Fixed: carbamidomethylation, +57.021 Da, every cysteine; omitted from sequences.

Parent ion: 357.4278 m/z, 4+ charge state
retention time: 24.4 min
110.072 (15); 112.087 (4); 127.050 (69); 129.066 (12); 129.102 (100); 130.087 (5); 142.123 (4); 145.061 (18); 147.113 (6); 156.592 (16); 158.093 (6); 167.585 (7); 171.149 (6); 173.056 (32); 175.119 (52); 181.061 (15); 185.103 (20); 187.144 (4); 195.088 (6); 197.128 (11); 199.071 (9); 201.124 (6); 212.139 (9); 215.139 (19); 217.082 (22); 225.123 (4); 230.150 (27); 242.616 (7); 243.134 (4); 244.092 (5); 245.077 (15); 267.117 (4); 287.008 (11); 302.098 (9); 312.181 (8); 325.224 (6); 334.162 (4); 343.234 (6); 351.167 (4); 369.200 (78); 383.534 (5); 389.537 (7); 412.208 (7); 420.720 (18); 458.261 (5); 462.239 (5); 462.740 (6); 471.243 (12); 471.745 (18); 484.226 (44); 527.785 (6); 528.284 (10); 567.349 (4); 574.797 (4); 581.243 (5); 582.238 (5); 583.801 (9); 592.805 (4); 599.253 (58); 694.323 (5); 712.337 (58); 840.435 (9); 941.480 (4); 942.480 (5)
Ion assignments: 175.119 [y1 +R]; 312.181 [y2 +H]; 156.592 [y2^2]; 369.200 [y3 +G]; 185.103 [y3^2]; 484.226 [y4 +D]; 242.616 [y4^2]; 599.253 [y5 +D]; 712.337 [y6 +L]; 840.435 [y7 +K]; 420.720 [y7^2]; 244.092 [b2 +EN]; 158.093 [y1-NH3]; 581.243 [y5-H2O]; 694.323 [y6-H2O]; 412.208 [y7-NH3^2]; 583.801 [y10-NH3^2]; 145.061 [int. DG-CO]; 173.056 [int. DG]; 195.088 [int. GH]; 212.139 [int. KT-H2O]; 230.150 [int. KT]; 110.072 [immonium H]; 112.087 [immonium R-NH3]
Ranked matches:
  ENKTNKLDDGHR (0.90)
Chemical formula: C57H95N21O22
Calculated monoisotopic mass: 1425.6961 Da
Share of listed intensity explained: 53%
Bond coverage: 8 of 11
Precursor neutral mass: 1425.682 Da

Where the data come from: The sample analysed here came from Homo sapiens. The technique used to fragment the peptides was HCD.